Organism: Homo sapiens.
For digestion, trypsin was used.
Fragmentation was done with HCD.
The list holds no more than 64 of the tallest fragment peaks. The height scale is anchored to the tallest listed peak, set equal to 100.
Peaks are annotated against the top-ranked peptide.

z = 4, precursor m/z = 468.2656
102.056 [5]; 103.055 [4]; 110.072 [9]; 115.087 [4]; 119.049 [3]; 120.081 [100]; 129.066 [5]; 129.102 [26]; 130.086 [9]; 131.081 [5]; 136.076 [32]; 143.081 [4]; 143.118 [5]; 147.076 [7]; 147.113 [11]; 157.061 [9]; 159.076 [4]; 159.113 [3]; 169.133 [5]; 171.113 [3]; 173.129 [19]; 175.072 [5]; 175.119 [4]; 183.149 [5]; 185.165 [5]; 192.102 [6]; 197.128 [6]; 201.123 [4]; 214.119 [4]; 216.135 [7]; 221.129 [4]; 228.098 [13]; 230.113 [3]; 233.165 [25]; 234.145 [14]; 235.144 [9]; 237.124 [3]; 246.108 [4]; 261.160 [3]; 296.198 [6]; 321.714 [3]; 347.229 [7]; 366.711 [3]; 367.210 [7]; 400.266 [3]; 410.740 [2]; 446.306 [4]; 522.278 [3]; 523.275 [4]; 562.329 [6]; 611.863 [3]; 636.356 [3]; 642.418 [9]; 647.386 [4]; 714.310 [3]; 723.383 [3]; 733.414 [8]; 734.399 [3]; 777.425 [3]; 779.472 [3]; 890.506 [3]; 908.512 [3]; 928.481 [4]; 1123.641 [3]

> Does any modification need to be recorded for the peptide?
None.

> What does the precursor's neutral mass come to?
1869.033 Da, which is the difference m/z − 1.00728 multiplied by 4.

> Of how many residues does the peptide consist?
Its length is 18 residues.

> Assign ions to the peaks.
147.113 -> y1, 234.145 -> y2, 347.229 -> y3, 642.418 -> y6, 321.714 -> y6^2+, 779.472 -> y7, 908.512 -> y8, 1123.641 -> y10, 562.329 -> y10^2+, 611.863 -> y11^2+, 647.386 -> y12^2+, 261.160 -> b2, 129.102 -> y1-H2O, 130.086 -> y1-NH3, 216.135 -> y2-H2O, 890.506 -> y8-H2O, 233.165 -> a2, 115.087 -> int(AA-CO), 131.081 -> int(SA-CO), 143.081 -> int(AA), 143.118 -> int(AV-CO), 147.076 -> int(SS-CO), 157.061 -> int(SS-H2O), 159.076 -> int(SA), 169.133 -> int(PV-CO), 171.113 -> int(AV), 173.129 -> int(LS-CO), 175.072 -> int(SS), 197.128 -> int(PV), 201.123 -> int(LS), 214.119 -> int(AAA), 228.098 -> int(SSA-H2O), 230.113 -> int(SAA), 246.108 -> int(SSA), 296.198 -> int(PVV), 102.056 -> immonium E, 110.072 -> immonium H, 120.081 -> immonium F

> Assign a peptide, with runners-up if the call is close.
FLSSAAAVSKEHPVVISK
Chance of being right: 99%

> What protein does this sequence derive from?
Multifunctional protein CAD (CAD, P27708), residues 1110 to 1127.

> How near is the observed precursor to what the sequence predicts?
That is an error of -1.4 ppm, since the calculated m/z is 468.2663.

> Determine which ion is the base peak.
m/z 120.081 is immonium F: the immonium ion of phenylalanine.

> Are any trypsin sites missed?
1 altogether: after K10.